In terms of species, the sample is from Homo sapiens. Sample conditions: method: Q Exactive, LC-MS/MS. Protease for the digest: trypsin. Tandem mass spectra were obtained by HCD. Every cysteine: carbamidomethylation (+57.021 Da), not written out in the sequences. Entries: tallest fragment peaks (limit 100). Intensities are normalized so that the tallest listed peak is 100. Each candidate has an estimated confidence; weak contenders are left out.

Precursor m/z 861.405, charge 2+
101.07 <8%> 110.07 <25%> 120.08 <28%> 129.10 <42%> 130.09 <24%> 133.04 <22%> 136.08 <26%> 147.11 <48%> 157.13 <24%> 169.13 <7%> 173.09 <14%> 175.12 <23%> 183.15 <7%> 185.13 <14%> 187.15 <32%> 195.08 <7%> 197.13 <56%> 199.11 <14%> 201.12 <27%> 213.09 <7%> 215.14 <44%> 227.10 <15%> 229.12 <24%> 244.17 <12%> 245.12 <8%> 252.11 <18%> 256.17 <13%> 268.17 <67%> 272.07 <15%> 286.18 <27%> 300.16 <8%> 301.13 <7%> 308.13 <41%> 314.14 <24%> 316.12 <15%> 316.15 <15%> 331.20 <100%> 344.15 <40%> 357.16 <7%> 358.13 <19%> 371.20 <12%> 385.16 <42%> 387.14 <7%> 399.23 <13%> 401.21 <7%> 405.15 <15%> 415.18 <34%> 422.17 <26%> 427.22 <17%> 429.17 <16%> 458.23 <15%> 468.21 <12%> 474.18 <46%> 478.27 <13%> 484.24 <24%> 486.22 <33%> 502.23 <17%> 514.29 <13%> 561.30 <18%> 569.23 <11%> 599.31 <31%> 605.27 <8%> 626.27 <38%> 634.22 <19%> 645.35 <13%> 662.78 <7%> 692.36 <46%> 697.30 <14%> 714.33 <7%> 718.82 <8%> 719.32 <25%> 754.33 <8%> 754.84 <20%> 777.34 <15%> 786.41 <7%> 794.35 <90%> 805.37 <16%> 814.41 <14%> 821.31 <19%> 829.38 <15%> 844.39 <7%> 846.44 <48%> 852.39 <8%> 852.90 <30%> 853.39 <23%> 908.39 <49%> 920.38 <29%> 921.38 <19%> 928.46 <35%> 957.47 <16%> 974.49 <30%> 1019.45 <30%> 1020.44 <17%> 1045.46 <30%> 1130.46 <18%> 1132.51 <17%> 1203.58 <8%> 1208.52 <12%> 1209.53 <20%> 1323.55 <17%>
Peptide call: LTALDYHNPAGFN[+0.9840]CK
Confidence: very likely, 95%
Competing matches: LTALDYHNPAGFCN[+0.9840]K, long shot, 5%
PTMs: deamidation on N13 | Chemical formula: C76H112N20O24S | Calculated monoisotopic mass: 1720.7879 Da | Matched intensity: 40% | Protein: RNA transcription, translation and transport factor protein (RTRAF, Q9Y224) | Organism: Homo sapiens | Measured neutral mass: 1720.795 Da | Residues the ladder does not order: L1-T2, N13-C14
Annotated peaks for the leading candidate:
ion	m/z
imm(H)	110.07
imm(F)	120.08
y1-H2O	129.10
y1-NH3	130.09
imm(C(cam))	133.04
imm(Y)	136.08
y1	147.11
a2	187.15
b2-H2O	197.13
b2	215.14
b3-H2O	268.17
b3	286.18
int. ALD	300.16
int. TALD	401.21
y3-NH3	405.15
y3	422.17
b5	514.29
y4	569.23
y5	626.27
y6	697.30
y12^2+	718.82
y13^2+	754.33
y7-NH3	777.34
a7	786.41
y7	794.35
b7	814.41
precursor-H2O^2+	852.39
precursor-NH3^2+	852.90
y8	908.39
b8	928.46
y9	1045.46
y10	1208.52
y11	1323.55